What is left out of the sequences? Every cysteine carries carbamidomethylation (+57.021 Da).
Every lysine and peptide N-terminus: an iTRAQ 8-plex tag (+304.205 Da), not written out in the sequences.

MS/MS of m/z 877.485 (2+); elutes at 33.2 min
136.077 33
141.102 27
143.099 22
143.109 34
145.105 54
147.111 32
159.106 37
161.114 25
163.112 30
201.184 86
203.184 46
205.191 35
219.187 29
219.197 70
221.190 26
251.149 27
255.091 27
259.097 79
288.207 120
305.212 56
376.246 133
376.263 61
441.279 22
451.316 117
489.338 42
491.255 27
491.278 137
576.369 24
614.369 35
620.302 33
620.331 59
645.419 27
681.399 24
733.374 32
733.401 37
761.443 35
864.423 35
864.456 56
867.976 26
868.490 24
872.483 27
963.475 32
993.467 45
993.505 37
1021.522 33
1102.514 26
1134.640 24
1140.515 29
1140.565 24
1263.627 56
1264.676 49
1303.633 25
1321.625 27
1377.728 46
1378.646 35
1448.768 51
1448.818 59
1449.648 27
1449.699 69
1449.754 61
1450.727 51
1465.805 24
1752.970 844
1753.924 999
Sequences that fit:
1. ADELMEFYK - very strong
PTMs: only the fixed ones | Monoisotopic mass: 1752.9218 Da | Intensity explained: 39% | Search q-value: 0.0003 | Neutral mass: 1752.955 Da
Assignments:
| m/z | ion |
|---|---|
| 136.077 | Imm-Y |
| 305.212 | whole tag |
| 376.246 | b1 |
| 451.316 | y1 |
| 491.278 | b2 |
| 620.331 | b3 |
| 733.401 | b4 |
| 761.443 | y3 |
| 864.456 | b5 |
| 872.483 | y4-H2O |
| 993.505 | b6 |
| 1021.522 | y5 |
| 1140.565 | b7 |
| 1303.633 | b8 |
| 1753.924 | p |

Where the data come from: The sample is from Arachis hypogaea. Sample details: run type: fraction series; material: shell; extract: high-pH reversed-phase peptide fraction; itraq channels: mixed treatment conditions. The peptides come from proteins digested with trypsin. Measured on TripleTOF 5600.